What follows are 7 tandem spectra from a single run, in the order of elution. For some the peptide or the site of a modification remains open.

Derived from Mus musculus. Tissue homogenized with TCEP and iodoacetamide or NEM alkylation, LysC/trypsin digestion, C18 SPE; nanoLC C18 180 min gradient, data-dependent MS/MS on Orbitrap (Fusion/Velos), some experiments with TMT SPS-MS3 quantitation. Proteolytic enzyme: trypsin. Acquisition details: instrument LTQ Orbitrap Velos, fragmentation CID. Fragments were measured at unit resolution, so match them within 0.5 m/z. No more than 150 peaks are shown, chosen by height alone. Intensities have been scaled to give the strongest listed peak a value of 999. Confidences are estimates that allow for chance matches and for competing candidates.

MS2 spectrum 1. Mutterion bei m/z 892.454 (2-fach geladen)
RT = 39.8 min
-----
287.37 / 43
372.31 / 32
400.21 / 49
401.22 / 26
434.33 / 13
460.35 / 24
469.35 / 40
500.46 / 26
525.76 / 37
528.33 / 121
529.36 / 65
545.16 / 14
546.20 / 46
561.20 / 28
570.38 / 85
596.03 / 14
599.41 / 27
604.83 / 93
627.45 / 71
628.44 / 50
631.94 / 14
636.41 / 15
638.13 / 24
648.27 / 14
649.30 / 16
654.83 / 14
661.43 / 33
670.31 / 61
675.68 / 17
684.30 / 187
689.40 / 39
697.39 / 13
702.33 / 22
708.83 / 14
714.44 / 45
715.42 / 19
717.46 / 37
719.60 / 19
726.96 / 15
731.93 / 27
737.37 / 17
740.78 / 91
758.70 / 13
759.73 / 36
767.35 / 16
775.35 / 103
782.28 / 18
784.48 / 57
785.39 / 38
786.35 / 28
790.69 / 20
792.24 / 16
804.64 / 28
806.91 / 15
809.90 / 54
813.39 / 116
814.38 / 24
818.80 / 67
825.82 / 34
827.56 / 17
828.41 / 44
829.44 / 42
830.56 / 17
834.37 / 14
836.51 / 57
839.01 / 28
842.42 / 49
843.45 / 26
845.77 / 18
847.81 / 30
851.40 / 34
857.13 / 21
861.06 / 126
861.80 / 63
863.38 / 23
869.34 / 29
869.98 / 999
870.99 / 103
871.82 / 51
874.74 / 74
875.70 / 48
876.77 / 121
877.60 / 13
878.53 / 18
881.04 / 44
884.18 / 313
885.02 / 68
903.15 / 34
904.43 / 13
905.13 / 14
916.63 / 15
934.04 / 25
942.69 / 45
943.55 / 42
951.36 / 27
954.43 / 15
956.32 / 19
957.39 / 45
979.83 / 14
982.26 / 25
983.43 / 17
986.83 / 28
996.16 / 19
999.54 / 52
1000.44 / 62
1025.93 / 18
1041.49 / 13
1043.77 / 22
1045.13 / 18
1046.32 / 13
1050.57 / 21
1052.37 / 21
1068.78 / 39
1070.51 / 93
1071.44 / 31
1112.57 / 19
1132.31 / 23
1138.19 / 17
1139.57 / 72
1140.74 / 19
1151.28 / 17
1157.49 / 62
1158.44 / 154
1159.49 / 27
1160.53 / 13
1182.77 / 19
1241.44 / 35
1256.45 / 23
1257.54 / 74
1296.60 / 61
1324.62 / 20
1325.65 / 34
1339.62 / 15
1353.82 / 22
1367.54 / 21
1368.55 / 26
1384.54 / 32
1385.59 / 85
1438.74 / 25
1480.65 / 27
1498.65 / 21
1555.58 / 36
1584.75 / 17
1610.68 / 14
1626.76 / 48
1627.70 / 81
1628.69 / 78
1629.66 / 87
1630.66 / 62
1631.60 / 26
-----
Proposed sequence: (+229.16)-GIQVSNNGPC(+125.05)LGS(+27.99)R (highly likely)
Protein's organism: Mus musculus; Order not shown by the fragments: P9-C10, L11-R14
Fragment matches:
y4 460.35
y7 842.42
y9 1070.51
y10 1157.49
y12 1384.54
b1 287.37
b2 400.21
b3 528.33
b4 627.45
b5 714.44
b6 828.41
b7 942.69
b8 999.54
b10 1324.62
y5-H2O 670.31
y10-H2O 1139.57
y10-H2O++ 570.38
a2 372.31
a3 500.46
a4 599.41
y12-H2O++ or y12-NH3++ 684.30
y13-H2O++ or y13-NH3++ 740.78
b5 iso1 715.42
y7 iso1 843.45
y9 iso1 1071.44
y10-H2O iso1 1140.74

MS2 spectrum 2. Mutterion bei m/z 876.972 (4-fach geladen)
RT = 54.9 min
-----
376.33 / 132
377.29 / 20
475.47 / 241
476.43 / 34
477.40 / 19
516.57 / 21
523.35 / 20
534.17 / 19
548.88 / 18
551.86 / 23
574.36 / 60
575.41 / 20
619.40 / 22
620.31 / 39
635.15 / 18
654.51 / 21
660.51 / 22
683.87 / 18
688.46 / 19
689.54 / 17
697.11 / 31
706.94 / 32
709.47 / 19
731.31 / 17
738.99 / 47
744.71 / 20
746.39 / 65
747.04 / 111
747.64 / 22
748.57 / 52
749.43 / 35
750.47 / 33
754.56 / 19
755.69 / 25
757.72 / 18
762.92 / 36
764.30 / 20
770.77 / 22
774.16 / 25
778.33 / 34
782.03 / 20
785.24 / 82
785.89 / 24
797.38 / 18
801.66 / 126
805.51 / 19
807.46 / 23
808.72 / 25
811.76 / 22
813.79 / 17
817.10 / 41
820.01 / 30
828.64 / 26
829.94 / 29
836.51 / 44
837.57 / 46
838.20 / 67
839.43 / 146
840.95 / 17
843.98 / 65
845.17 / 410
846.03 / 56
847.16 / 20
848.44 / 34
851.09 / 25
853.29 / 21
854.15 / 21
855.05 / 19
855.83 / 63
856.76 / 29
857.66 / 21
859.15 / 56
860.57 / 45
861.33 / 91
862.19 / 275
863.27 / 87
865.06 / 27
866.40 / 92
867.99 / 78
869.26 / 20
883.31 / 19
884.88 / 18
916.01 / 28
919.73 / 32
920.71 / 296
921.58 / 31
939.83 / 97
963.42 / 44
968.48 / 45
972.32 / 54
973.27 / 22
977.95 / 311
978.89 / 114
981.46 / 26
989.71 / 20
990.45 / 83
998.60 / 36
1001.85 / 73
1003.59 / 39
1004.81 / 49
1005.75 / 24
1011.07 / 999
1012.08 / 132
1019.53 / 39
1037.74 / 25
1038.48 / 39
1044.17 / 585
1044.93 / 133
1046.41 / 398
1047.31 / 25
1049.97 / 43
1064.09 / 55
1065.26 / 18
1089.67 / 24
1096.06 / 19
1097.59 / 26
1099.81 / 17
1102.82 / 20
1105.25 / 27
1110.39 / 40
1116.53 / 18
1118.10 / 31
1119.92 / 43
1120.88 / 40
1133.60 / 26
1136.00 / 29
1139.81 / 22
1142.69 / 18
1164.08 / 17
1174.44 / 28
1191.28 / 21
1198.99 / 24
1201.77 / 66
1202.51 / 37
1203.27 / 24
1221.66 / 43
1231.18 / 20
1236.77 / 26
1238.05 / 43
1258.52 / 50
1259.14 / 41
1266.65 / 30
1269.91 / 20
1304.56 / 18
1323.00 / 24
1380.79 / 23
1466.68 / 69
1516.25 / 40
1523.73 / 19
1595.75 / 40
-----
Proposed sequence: (+229.16)-RNPQREEIIGN(+0.98)GEQQFIYIENGDVVK(+229.16) (about even); (+229.16)-RNPQREEIIGNGEQQFIYIEN(+0.98)GDVVK(+229.16) (less likely); (+229.16)-RN(+0.98)PQREEIIGNGEQQFIYIENGDVVK(+229.16) (less likely); (+229.16)-RNPQ(+0.98)REEIIGNGEQQFIYIENGDVVK(+229.16) (less likely)
Fragment matches for the leading candidate:
y1 376.33
y2 475.47
y6 860.57
y8 1102.82
b7 1139.81
b15++ 990.45
b21+++ 920.71
b22+++ 939.83
b23+++ 977.95
b24+++ 1011.07
b25+++ 1044.17
y1 iso1 377.29
y2 iso1 476.43

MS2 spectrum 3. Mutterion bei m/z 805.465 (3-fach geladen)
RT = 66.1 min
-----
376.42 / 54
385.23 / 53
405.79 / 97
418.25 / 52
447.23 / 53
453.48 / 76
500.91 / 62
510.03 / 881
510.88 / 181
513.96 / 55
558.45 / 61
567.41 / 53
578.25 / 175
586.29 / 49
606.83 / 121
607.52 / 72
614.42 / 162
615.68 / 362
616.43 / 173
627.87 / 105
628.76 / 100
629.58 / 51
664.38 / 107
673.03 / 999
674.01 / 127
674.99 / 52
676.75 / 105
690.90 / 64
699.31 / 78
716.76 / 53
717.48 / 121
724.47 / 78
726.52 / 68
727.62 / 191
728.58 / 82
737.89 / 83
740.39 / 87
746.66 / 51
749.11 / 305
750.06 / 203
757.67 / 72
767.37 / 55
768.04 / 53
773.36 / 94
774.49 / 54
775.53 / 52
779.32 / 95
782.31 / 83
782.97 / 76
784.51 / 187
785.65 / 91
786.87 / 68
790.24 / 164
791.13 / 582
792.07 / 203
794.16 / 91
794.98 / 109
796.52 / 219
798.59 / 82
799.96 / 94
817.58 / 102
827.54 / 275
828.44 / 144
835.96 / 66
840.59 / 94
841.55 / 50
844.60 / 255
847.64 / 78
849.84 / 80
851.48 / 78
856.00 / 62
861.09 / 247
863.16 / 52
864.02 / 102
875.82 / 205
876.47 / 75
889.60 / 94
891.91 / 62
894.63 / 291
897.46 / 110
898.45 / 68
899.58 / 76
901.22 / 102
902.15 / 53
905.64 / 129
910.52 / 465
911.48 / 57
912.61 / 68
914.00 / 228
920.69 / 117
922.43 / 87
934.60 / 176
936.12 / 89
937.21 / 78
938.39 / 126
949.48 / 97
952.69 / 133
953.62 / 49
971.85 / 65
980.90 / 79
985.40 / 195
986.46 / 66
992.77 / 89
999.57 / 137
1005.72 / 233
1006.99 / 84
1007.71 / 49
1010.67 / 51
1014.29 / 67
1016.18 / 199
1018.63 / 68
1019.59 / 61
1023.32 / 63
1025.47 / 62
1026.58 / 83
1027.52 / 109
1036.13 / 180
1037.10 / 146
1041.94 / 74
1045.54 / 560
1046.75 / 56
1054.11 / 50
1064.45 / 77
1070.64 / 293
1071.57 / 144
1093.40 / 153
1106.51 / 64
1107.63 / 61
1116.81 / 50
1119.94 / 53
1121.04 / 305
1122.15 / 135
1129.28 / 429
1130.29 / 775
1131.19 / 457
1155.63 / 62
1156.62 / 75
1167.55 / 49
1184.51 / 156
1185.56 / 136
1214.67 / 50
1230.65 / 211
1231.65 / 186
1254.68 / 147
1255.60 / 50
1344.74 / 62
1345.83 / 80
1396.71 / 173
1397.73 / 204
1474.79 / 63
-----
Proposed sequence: (+229.16)-S(+27.99)TPAITLENPDIK(+229.16)YPLR (about even); (+229.16)-ST(+27.99)PAITLENPDIK(+229.16)YPLR (less likely)
Protein's organism: Mus musculus
Fragment matches for the leading candidate:
y3 385.23
y5 905.64
y6 1018.63
y6++ 510.03
y8 1230.65
y8++ 615.68
y9 1344.74
y9++ 673.03
y11++ 794.16
y12++ 844.60
y13++ 901.22
y15++ 985.40
b4 614.42
b5 727.62
b8 1070.64
b9 1184.51
b11 1396.71
b16++ 1121.04
a2 418.25
b5 iso1 728.58
b8 iso1 1071.57
b9 iso1 1185.56
y8 iso1 1231.65

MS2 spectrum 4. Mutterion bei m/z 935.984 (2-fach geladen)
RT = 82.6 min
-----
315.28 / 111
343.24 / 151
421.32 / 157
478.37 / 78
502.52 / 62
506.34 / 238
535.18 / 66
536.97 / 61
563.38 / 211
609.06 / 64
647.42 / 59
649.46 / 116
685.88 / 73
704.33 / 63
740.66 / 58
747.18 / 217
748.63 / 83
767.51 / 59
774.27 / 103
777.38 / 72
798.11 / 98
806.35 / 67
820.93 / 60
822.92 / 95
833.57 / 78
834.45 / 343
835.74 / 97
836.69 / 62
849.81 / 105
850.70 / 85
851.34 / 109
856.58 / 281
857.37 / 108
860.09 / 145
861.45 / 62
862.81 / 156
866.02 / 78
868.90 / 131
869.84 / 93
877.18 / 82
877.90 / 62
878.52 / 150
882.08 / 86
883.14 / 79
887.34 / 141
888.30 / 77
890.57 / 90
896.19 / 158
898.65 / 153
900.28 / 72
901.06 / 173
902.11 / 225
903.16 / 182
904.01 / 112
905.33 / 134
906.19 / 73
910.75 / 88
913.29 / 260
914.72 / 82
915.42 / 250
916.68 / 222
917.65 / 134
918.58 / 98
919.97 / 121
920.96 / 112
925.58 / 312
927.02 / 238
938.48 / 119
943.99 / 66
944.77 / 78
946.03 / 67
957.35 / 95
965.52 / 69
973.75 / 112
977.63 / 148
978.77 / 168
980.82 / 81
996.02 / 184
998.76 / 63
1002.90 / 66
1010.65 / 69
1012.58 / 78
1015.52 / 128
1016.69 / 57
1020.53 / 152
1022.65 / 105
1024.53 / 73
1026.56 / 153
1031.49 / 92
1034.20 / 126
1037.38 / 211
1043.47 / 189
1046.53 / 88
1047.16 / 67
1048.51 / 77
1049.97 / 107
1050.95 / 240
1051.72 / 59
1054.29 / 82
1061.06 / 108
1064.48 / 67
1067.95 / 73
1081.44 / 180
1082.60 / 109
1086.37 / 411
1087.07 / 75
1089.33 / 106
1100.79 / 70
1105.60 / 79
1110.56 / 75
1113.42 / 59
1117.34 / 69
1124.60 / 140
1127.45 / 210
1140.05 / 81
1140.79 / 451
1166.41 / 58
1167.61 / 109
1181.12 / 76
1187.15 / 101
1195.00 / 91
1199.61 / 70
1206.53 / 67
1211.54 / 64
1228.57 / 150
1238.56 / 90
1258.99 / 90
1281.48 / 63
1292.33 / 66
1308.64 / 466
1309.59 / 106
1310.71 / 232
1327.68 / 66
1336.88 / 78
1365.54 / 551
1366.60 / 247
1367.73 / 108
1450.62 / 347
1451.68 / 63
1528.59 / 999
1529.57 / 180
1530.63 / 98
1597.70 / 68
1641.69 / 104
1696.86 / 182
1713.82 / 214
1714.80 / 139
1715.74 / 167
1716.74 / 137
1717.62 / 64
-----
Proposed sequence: (+229.16)-LYGPSSVSFADD(-18.01)FVR (about even); (+229.16)-LYGPSSVSFAD(-18.01)DFVR (about even)
Protein's organism: Mus musculus
Fragment matches for the leading candidate:
y3 421.32
y6 704.33
y7 851.34
y8 938.48
y9 1037.38
y10 1124.60
y11 1211.54
y12 1308.64
y13 1365.54
y14 1528.59
b1 343.24
b2 506.34
b3 563.38
b5 747.18
b6 834.45
b8 1020.53
b9 1167.61
b10 1238.56
b12 1450.62
b13 1597.70
b14 1696.86
b7-H2O 915.42
a1 315.28
a2 478.37
a3 535.18
a6 806.35
precursor-H2O++ 927.02
y12 iso1 1309.59
y13 iso1 1366.60
b12 iso1 1451.68
y14 iso1 1529.57

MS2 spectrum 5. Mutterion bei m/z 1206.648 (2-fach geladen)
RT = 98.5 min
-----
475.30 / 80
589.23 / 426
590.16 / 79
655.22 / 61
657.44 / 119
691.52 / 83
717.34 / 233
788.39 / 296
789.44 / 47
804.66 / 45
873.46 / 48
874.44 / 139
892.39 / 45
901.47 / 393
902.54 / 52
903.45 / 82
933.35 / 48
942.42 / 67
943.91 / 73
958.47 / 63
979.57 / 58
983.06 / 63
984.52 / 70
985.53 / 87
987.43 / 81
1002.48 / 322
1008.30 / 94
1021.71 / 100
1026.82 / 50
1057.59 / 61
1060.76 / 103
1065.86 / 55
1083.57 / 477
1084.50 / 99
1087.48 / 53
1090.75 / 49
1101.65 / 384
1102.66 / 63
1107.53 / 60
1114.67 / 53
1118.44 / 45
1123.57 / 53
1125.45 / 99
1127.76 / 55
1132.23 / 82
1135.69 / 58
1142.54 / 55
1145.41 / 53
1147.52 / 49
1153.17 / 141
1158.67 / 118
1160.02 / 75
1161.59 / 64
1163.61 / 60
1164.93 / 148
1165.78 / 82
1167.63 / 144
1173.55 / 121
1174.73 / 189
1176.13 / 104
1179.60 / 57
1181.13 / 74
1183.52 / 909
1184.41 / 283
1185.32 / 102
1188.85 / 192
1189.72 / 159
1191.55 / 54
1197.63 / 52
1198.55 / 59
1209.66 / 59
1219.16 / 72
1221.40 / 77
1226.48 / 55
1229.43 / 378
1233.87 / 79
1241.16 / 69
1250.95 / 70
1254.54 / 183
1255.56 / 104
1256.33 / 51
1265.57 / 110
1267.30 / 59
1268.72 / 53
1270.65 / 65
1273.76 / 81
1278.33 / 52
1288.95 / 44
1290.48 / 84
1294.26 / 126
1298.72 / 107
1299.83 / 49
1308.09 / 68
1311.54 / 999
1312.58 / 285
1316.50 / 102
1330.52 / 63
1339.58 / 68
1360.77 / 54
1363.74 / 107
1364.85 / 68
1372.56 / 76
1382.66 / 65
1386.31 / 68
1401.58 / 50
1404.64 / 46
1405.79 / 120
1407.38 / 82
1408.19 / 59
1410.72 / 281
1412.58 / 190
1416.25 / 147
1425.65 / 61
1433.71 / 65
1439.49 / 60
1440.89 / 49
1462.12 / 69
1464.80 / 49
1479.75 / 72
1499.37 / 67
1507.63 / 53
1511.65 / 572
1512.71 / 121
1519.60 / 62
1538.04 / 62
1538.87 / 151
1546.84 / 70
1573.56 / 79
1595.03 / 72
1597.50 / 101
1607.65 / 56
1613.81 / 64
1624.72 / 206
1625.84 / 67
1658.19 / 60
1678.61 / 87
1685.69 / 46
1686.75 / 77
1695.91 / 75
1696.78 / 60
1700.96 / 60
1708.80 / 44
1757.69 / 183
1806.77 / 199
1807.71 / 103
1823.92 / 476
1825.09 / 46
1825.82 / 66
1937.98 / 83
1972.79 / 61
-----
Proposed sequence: (+229.16)-IMDQAITVGAPVIGLNDS(+27.99)GGAR (more likely than not)
Fragment matches:
y5 475.30
y6 590.16
y9 874.44
y10 987.43
y12 1183.52
y13 1254.54
y14 1311.54
y15 1410.72
y16 1511.65
y17 1624.72
y18 1695.91
y19 1823.92
b3 589.23
b4 717.34
b5 788.39
b6 901.47
b7 1002.48
b8 1101.65
b9 1158.67
b10 1229.43
b12 1425.65
b13 1538.87
b17 1937.98
b7-H2O 984.52
b7-NH3 985.53
b8-H2O 1083.57
a6 873.46
b5 iso1 789.44
b6 iso1 902.54
b8 iso1 1102.66
y12 iso1 1184.41
y13 iso1 1255.56
y14 iso1 1312.58
y16 iso1 1512.71
y17 iso1 1625.84
y18 iso1 1696.78
y19 iso1 1825.09

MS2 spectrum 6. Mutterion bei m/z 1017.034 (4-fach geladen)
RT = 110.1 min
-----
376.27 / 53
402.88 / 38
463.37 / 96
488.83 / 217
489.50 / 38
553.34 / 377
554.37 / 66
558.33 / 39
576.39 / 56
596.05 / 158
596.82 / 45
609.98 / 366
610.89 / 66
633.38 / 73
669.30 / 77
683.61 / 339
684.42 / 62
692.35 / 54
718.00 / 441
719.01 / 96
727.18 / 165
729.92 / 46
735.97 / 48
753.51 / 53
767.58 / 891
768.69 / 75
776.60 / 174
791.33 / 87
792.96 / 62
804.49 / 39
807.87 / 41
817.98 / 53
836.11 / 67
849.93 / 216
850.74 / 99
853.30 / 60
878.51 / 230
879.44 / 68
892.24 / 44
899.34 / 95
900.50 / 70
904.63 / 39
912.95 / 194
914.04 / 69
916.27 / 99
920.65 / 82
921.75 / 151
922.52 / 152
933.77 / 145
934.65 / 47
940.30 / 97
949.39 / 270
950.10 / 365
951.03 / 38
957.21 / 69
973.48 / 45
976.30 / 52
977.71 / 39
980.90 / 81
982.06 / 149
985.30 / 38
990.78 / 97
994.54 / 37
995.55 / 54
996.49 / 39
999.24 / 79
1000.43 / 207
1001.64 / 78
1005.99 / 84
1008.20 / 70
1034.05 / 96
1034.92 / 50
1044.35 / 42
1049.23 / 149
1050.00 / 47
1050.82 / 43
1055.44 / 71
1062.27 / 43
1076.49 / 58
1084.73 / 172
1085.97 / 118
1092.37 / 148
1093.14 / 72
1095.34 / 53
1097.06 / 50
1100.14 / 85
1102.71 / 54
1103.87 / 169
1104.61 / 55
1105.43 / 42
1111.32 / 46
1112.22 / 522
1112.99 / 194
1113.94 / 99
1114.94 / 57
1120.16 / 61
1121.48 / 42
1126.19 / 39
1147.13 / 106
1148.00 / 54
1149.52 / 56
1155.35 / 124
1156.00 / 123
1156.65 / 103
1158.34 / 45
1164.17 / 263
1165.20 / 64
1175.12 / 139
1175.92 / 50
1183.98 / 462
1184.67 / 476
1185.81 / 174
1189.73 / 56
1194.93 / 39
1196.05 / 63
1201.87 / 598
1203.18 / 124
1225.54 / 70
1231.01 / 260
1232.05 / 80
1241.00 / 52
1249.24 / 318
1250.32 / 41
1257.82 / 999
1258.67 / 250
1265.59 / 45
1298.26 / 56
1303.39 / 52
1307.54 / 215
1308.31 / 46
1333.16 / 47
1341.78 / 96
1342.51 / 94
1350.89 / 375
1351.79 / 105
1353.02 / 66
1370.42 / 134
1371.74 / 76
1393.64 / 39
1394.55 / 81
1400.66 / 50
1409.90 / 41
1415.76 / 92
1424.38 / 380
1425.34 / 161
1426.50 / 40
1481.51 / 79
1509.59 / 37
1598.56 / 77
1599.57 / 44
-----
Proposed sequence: (+229.16)-AVIGDHGD(-18.01)EIFSVFGSPFLK(+229.16)DGASEEETNLSK(+229.16) (about even); (+229.16)-AVIGD(-18.01)HGDEIFSVFGSPFLK(+229.16)DGASEEETNLSK(+229.16) (less likely); (+229.16)-AVIGDHGDE(-18.01)IFSVFGSPFLK(+229.16)DGASEEETNLSK(+229.16) (less likely)
Protein's organism: Mus musculus
Fragment matches for the leading candidate:
y1 376.27
y2 463.37
y3 576.39
y5 791.33
y6 920.65
y9 1265.59
y11 1393.64
y13++ 933.77
y16++ 1112.22
y17++ 1156.00
y18++ 1183.98
y19++ 1257.82
y20++ 1307.54
y21++ 1350.89
y22++ 1424.38
y22+++ 950.10
b8++ 488.83
b9++ 553.34
b10++ 609.98
b11++ 683.61
b12++ 727.18
b13++ 776.60
b14++ 849.93
b15++ 878.51
b29+++ 1164.17
b30+++ 1201.87
b6-H2O 804.49
b16-H2O++ 912.95

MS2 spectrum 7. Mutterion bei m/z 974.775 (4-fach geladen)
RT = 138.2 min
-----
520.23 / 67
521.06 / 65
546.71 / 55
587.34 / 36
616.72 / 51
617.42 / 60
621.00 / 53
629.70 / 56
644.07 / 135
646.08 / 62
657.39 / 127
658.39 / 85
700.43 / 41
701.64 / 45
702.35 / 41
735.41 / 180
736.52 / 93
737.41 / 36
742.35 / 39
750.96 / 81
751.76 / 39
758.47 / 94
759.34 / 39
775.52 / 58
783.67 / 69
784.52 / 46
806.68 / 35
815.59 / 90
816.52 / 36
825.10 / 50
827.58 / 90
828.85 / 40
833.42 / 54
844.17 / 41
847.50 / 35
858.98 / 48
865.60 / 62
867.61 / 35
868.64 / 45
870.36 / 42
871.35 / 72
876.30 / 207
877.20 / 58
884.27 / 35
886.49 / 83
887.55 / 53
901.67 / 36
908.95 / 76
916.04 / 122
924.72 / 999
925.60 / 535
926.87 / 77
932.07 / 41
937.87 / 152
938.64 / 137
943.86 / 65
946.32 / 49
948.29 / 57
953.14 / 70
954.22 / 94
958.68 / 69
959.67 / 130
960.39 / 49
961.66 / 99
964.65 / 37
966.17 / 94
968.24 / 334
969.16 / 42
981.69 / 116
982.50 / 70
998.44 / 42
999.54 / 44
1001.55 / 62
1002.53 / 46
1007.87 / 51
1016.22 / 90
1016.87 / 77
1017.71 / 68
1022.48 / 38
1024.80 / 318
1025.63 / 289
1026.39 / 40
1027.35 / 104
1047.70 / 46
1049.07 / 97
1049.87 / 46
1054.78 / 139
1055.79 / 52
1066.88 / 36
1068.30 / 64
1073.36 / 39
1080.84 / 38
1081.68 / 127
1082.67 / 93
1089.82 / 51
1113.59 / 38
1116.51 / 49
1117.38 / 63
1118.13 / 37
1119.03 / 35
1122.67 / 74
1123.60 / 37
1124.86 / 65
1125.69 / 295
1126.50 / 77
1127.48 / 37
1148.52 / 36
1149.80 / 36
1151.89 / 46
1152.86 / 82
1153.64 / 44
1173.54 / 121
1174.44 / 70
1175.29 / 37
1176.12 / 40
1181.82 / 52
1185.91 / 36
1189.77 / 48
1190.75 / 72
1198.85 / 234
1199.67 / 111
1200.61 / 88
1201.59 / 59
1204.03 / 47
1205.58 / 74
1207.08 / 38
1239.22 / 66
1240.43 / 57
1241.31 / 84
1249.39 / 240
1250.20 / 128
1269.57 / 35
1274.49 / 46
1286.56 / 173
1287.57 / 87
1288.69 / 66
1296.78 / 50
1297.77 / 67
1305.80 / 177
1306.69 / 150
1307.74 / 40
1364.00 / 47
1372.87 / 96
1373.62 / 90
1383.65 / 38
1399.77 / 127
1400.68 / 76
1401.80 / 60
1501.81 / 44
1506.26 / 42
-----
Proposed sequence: (+229.16)-SNLLTQDN(+0.98)GILTFSNLSPGQYYFK(+229.16)PMMK(+229.16) (highly likely)
Protein's organism: Mus musculus; Order not shown by the fragments: S1-L4, F13-S14, N15-L16, S17-K24, P25-K28
Fragment matches:
y4 735.41
y12++ 968.24
y14++ 1081.68
y16++ 1198.85
y17++ 1249.39
y18++ 1305.80
b4 657.39
b5 758.47
b6 886.49
b7 1001.55
b8 1116.51
b9 1173.54
b10 1286.56
b11 1399.77
b16++ 981.69
b15-H2O++ 916.04
b17-H2O++ 1016.22
y11++ or b15++ 924.72
b17++ or y13++ 1024.80
y4 iso1 736.52
b5 iso1 759.34
b6 iso1 887.55
b7 iso1 1002.53
b9 iso1 1174.44
b10 iso1 1287.57
b11 iso1 1400.68